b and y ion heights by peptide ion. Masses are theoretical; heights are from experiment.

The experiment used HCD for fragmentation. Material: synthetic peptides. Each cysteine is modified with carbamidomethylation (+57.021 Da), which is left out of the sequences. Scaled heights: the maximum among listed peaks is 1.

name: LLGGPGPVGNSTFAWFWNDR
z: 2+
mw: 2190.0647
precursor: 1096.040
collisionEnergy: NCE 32
ions:
  175.119: 0.484  # y1
  227.175: 0.086  # b2
  284.197: 0.034  # b3
  290.146: 0.135  # y2
  341.218: 0.049  # b4
  404.189: 0.382  # y3
  495.293: 0.109  # b6
  590.268: 0.708  # y4
  592.345: 0.018  # b7
  691.414: 0.146  # b8
  737.337: 0.893  # y5
  748.435: 0.025  # b9
  800.371: 0.010  # y13(2+)
  848.897: 0.237  # y14(2+)
  862.478: 0.029  # b10
  877.408: 0.060  # y15(2+)
  923.416: 0.619  # y6
  925.934: 0.876  # y16(2+)
  949.510: 0.015  # b11
  954.445: 0.160  # y17(2+)
  982.956: 0.068  # y18(2+)
  994.453: 0.478  # y7
  1039.498: 0.013  # y19(2+)
  1050.558: 0.012  # b12
  1141.521: 0.328  # y8
  1197.626: 0.015  # b13
  1242.569: 0.290  # y9
  1268.663: 0.012  # b14
  1329.601: 0.385  # y10
  1443.644: 0.245  # y11
  1500.666: 1.000  # y12
  1599.734: 0.103  # y13
  1696.787: 0.295  # y14
  1753.808: 0.135  # y15
  1850.861: 0.046  # y16
  1907.882: 0.011  # y17
  1964.904: 0.041  # y18

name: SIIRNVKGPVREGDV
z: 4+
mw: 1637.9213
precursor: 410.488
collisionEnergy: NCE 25
ions:
  118.086: 0.062  # y1
  201.123: 0.035  # b2
  342.214: 0.005  # b6(2+)
  386.203: 0.006  # y7(2+)
  407.591: 0.019  # b11(3+)
  414.714: 0.009  # y8(2+)
  434.772: 0.022  # b8(2+)
  450.605: 0.011  # b12(3+)
  469.612: 0.036  # b13(3+)
  480.276: 0.147  # y13(3+)
  483.298: 0.021  # b9(2+)
  507.955: 1.000  # b14(3+)
  517.970: 0.010  # y14(3+)
  575.278: 0.005  # y5
  584.352: 0.014  # b5
  683.420: 0.050  # b6
  811.515: 0.017  # b7
  828.421: 0.010  # y8

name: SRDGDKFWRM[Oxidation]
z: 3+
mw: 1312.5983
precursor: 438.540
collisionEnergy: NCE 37
ions:
  166.053: 0.056  # y1
  208.598: 0.005  # b4(2+)
  244.140: 0.116  # b2
  254.620: 0.002  # y3(2+)
  266.112: 0.010  # b5(2+)
  322.154: 0.113  # y2
  328.155: 0.018  # y4(2+)
  330.159: 0.010  # b6(2+)
  359.167: 0.211  # b3
  392.202: 0.009  # y5(2+)
  403.693: 0.106  # b7(2+)
  416.189: 0.187  # b4
  478.226: 0.004  # y7(2+)
  496.733: 0.010  # b8(2+)
  508.234: 0.348  # y3
  531.216: 1.000  # b5
  574.783: 0.009  # b9(2+)
  655.302: 0.149  # y4
  659.311: 0.255  # b6
  806.379: 0.017  # b7
  992.458: 0.003  # b8

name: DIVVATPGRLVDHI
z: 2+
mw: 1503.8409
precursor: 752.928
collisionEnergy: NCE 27
ions:
  132.102: 0.015  # y1
  229.118: 0.578  # b2
  269.161: 0.258  # y2
  328.187: 1.000  # b3
  384.188: 0.161  # y3
  427.255: 0.419  # b4
  453.761: 0.047  # y8(2+)
  483.256: 0.036  # y4
  498.292: 0.260  # b5
  504.285: 0.071  # y9(2+)
  539.804: 0.145  # y10(2+)
  589.338: 0.396  # y11(2+)
  596.340: 0.022  # y5
  599.340: 0.153  # b6
  638.872: 0.500  # y12(2+)
  687.380: 0.400  # b13(2+)
  695.414: 0.091  # y13(2+)
  696.393: 0.273  # b7
  809.463: 0.028  # y7
  906.516: 0.829  # y8
  909.515: 0.057  # b9
  1007.563: 0.417  # y9
  1022.599: 0.023  # b10
  1078.600: 0.553  # y10
  1121.668: 0.118  # b11
  1177.669: 0.297  # y11
  1236.695: 0.203  # b12
  1276.737: 0.049  # y12

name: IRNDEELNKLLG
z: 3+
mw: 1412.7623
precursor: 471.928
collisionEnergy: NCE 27
ions:
  189.123: 0.223  # y2
  250.135: 0.101  # b4(2+)
  270.192: 0.067  # b2
  272.676: 0.008  # y5(2+)
  302.207: 0.024  # y3
  314.656: 0.173  # b5(2+)
  329.218: 0.081  # y6(2+)
  379.177: 0.158  # b6(2+)
  384.235: 0.051  # b3
  430.302: 0.118  # y4
  492.741: 0.016  # b8(2+)
  499.262: 0.346  # b4
  544.345: 0.433  # y5
  556.788: 0.191  # b9(2+)
  613.330: 1.000  # b10(2+)
  628.305: 0.507  # b5
  650.846: 0.022  # y11(2+)
  657.429: 0.240  # y6
  669.872: 0.113  # b11(2+)
  757.348: 0.729  # b6
  786.472: 0.066  # y7
  870.432: 0.155  # b7
  984.474: 0.149  # b8
  1112.569: 0.085  # b9